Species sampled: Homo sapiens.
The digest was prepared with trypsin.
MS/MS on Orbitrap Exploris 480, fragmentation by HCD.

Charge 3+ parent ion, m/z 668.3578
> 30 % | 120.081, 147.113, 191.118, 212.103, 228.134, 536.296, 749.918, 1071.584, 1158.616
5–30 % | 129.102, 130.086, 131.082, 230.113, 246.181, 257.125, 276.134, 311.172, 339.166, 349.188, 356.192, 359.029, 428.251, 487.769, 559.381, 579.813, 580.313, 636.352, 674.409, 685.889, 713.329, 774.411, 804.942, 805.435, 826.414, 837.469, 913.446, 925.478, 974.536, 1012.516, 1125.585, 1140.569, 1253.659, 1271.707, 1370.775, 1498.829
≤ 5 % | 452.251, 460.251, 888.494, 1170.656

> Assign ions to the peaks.
120.08 (imm(F)), 129.10 (y(1)-H2O), 130.09 (y(1)-NH3), 131.08 (a(2)), 147.11 (y(1)), 212.10 (b(3)-H2O), 228.13 (GAV internal), 230.11 (b(3)), 246.18 (y(2)), 257.13 (QGA internal), 276.13 (FQ internal), 356.19 (QGAV internal), 487.77 (y(8)++), 536.30 (y(9)++), 559.38 (y(5)), 579.81 (y(10)++), 580.31 (y(10)++ isotope), 636.35 (y(11)++), 674.41 (y(6)), 685.89 (y(12)++), 713.33 (PHYDSL internal), 749.92 (y(14)++), 804.94 (y(15)-H2O++), 805.44 (y(15)-NH3++), 837.47 (y(7)), 974.54 (y(8)), 1012.52 (b(11)-NH3), 1071.58 (y(9)), 1158.62 (y(10)), 1271.71 (y(11)), 1370.78 (y(12)), 1498.83 (y(14))

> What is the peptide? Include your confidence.
ASAFQGAVISPHYDSLLVK
Reliability: secure

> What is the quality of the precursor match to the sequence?
The deviation from the calculated m/z of 668.3581 is -0.4 ppm.